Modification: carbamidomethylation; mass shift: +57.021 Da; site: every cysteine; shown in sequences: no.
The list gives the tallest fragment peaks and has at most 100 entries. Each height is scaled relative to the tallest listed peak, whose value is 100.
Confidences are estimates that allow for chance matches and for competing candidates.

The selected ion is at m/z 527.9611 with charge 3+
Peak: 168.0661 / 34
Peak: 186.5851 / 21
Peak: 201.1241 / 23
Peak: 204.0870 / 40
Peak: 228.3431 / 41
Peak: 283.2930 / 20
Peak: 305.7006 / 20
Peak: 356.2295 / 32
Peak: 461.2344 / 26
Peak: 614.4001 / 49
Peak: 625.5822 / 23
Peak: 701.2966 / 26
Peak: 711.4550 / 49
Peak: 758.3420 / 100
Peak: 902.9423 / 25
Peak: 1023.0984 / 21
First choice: SSRQPSDLPGIVAVR (prob. 60%)
Ions assigned:
y6 614.4001
y7 +P 711.4550
y7++ 356.2295
b7 758.3420

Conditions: Species of origin: Mus musculus. Recorded for this sample: material: platelet lysate; extract: HILIC glycopeptide enrichment of tryptic peptides. Proteolysis: trypsin. Setup: Orbitrap Exploris 480, HCD.